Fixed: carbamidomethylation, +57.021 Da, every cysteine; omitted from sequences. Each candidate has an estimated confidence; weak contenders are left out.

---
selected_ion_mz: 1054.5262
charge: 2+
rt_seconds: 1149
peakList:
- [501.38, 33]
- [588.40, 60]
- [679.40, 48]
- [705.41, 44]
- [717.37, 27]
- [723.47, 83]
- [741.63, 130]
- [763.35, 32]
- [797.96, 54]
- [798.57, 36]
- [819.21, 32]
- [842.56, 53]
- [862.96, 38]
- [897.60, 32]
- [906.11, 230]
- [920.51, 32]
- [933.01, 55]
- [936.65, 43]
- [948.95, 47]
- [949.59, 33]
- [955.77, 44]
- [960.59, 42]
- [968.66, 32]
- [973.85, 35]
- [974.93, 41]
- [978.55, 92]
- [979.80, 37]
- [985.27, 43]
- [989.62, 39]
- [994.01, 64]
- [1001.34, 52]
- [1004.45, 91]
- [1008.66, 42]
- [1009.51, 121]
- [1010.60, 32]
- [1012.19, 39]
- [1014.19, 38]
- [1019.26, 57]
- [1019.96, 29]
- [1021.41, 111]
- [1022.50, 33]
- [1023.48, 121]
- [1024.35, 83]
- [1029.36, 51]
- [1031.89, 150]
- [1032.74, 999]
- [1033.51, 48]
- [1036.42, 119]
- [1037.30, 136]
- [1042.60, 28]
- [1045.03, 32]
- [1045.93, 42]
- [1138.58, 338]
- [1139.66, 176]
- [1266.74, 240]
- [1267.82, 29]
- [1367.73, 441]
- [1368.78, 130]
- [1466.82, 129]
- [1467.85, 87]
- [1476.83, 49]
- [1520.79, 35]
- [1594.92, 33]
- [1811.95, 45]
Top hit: TPVSEKVTKCCTESLVNR (confident, 99%)
Chemical formula: C86H150N26O31S2; Monoisotopic mass: 2107.0402 Da; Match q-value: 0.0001; Source protein: Albumin (ALB, P02769); Taxon: Bos taurus; Observed mass: 2107.038 Da; Residues the ladder does not order: S4-E5, C11-T12, L15-R18
Matched peaks:
mz,ion
501.38,y4
588.40,y5
717.37,y6
723.47,b7-H2O
741.63,b7
797.96,y13^2
842.56,b8
906.11,y15^2
955.77,y16^2
960.59,y8-H2O
978.55,y8
1004.45,y17^2
1138.58,y9
1139.66,y9 iso1
1266.74,y10
1267.82,y10 iso1
1367.73,y11
1368.78,y11 iso1
1466.82,y12
1467.85,y12 iso1
1520.79,b13
1594.92,y13

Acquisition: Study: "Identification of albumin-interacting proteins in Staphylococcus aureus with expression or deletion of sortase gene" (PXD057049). The biological source of the sample is Staphylococcus aureus. Experimental condition: genotype: srtA deletion; treatment: albumin bait; extract: albumin pull-down. For digestion, trypsin was used. The spectra come from LTQ Orbitrap Elite, and fragmentation was by CID. Fragment masses are of low resolution, good to about 0.5 m/z.